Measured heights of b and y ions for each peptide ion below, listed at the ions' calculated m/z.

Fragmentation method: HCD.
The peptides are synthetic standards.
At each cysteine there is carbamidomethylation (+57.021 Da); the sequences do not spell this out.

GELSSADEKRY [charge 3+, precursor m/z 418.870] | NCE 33
182.081 49 (y1)
187.071 603 (b2)
233.642 7 (y3^2+)
298.164 130 (y4^2+)
300.155 17 (b3)
338.182 173 (y2)
355.677 195 (y5^2+)
387.187 10 (b4)
391.196 382 (y6^2+)
434.712 697 (y7^2+)
466.277 433 (y3)
474.219 20 (b5)
478.228 999 (y8^2+)
534.770 229 (y9^2+)
595.320 957 (y4)
710.347 571 (y5)
781.384 439 (y6)
868.416 430 (y7)
955.448 318 (y8)

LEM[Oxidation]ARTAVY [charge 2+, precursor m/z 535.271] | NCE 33
182.081 999 (y1)
243.134 394 (b2)
281.150 177 (y2)
309.157 48 (b5^2+)
359.681 145 (b6^2+)
390.169 59 (b3)
395.200 261 (b7^2+)
444.734 21 (b8^2+)
461.206 14 (b4)
609.336 104 (y5)
617.308 89 (b5)
680.373 364 (y6)
718.355 115 (b6)
789.392 991 (b7)
827.408 732 (y7)
888.461 563 (b8)
956.451 306 (y8)

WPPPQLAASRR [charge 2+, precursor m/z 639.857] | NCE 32
175.119 431 (y1)
284.139 145 (b2)
381.192 96 (b3)
449.764 94 (y8^2+)
489.289 97 (y4)
498.291 879 (y9^2+)
546.817 999 (y10^2+)
560.326 34 (y5)
673.410 38 (y6)
898.522 141 (y8)
995.574 660 (y9)
1104.595 87 (b10)

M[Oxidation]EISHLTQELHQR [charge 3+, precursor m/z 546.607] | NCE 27
175.119 62 (y1)
220.622 95 (y3^2+)
277.085 291 (b2)
277.164 139 (y4^2+)
303.178 159 (y2)
307.634 31 (b5^2+)
341.685 29 (y5^2+)
364.176 54 (b6^2+)
390.169 240 (b3)
405.714 71 (y6^2+)
414.700 70 (b7^2+)
440.236 426 (y3)
456.238 182 (y7^2+)
477.201 28 (b4)
478.729 58 (b8^2+)
512.780 181 (y8^2+)
543.250 232 (b9^2+)
553.320 234 (y4)
581.310 301 (y9^2+)
599.792 16 (b10^2+)
614.260 71 (b5)
624.826 999 (y10^2+)
668.322 59 (b11^2+)
681.368 987 (y11^2+)
682.363 339 (y5)
727.344 49 (b6)
732.351 31 (b12^2+)
745.889 275 (y12^2+)
810.422 161 (y6)
828.392 42 (b7)
911.469 149 (y7)
956.451 24 (b8)
1024.553 57 (y8)
1085.493 70 (b9)
1198.577 28 (b10)

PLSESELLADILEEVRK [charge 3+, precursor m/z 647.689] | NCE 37
147.113 153 (y1)
211.144 380 (b2)
298.176 191 (b3)
303.214 99 (y2)
387.229 126 (y6^2+)
402.282 397 (y3)
427.219 226 (b4)
531.325 374 (y4)
643.293 582 (b6)
660.367 926 (y5)
756.377 603 (b7)
773.452 999 (y6)
869.461 107 (b8)
886.536 488 (y7)
1001.563 617 (y8)
1055.526 263 (b10)
1072.600 797 (y9)
1185.684 387 (y10)
1298.768 172 (y11)

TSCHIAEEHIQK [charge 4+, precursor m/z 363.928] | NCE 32
147.113 999 (y1)
189.087 181 (b2)
263.161 465 (y4^2+)
275.171 509 (y2)
327.682 201 (y5^2+)
368.865 394 (y9^3+)
388.255 574 (y3)
427.722 391 (y7^2+)
486.177 147 (b4)
525.314 429 (y4)
552.793 105 (y9^2+)
654.357 281 (y5)
783.400 314 (y6)
854.437 664 (y7)
967.521 99 (y8)

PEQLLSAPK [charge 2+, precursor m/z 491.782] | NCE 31
147.113 932 (y1)
227.103 865 (b2)
244.166 999 (y2)
315.203 131 (y3)
355.161 448 (b3)
402.235 267 (y4)
468.245 172 (b4)
515.319 302 (y5)
581.329 88 (b5)
628.403 233 (y6)
668.361 87 (b6)
756.461 726 (y7)
885.504 643 (y8)

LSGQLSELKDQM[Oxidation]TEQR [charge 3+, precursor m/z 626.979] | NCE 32
175.119 301 (y1)
201.123 611 (b2)
303.178 183 (y2)
386.203 505 (b4)
432.220 109 (y3)
526.245 288 (y8^2+)
533.268 183 (y4)
582.788 414 (y9^2+)
647.309 238 (y10^2+)
680.303 149 (y5)
690.825 995 (y11^2+)
715.362 369 (b7)
747.367 888 (y12^2+)
788.880 195 (b14^2+)
811.396 178 (y13^2+)
839.907 749 (y14^2+)
883.423 999 (y15^2+)
923.389 318 (y7)
1051.484 252 (y8)

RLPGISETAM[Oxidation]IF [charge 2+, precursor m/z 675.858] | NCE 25
166.086 61 (y1)
270.192 195 (b2)
279.170 300 (y2)
377.216 4 (b7^2+)
424.267 13 (b4)
426.206 97 (y3)
427.740 47 (b8^2+)
463.259 228 (b9^2+)
497.243 21 (y4)
536.776 944 (b10^2+)
537.351 164 (b5)
593.318 250 (b11^2+)
598.291 20 (y5)
624.383 39 (b6)
753.425 90 (b7)
814.365 28 (y7)
854.473 109 (b8)
925.510 342 (b9)
1072.546 999 (b10)
1081.523 115 (y10)
1185.630 78 (b11)

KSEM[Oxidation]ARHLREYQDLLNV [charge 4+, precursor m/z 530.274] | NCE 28
118.086 171 (y1)
173.092 19 (b3^2+)
216.134 4 (b2)
232.129 156 (y2)
428.708 5 (b7^2+)
485.250 5 (b8^2+)
515.925 21 (b12^3+)
554.267 916 (b13^3+)
591.962 999 (b14^3+)
629.656 268 (b15^3+)
667.671 310 (b16^3+)
830.897 182 (b13^2+)
887.439 333 (b14^2+)
943.981 77 (b15^2+)